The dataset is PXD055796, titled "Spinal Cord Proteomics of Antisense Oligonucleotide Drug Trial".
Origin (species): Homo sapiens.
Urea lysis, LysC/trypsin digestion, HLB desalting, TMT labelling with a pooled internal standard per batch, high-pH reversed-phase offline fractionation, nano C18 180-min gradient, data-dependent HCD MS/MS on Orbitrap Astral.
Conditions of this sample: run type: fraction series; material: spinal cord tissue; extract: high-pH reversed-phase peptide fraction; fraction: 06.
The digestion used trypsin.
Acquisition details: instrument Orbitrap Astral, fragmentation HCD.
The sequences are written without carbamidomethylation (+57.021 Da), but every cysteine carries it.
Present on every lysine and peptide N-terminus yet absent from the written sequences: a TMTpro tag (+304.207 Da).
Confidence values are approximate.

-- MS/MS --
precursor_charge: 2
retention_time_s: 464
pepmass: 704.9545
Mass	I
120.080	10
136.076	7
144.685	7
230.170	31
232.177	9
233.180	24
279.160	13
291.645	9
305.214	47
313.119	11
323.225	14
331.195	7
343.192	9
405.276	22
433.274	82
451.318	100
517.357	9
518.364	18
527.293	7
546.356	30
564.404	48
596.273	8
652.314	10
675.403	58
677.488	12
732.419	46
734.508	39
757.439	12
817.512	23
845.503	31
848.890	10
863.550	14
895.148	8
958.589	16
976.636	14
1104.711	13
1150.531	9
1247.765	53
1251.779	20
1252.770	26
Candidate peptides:
  QLEGILK | very strong, 98%
PTMs: only the fixed ones; Formula: C52[13C]14H115N11[15N]4O17; Theoretical neutral mass: 1407.8946 Da; Error: -0.1 ppm; Share of listed intensity explained: 64%; Cleavages seen: 6 of 6; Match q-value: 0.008; Protein's organism: Homo sapiens; Neutral mass: 1407.894 Da; Residues the ladder does not order: none
Annotation:
305.214: cleaved tag
405.276: a1
433.274: b1
451.318: y1
518.364: a2
546.356: b2
564.404: y2
675.403: b3
677.488: y3
732.419: b4
734.508: y4
817.512: a5
845.503: b5
863.550: y5
958.589: b6
976.636: y6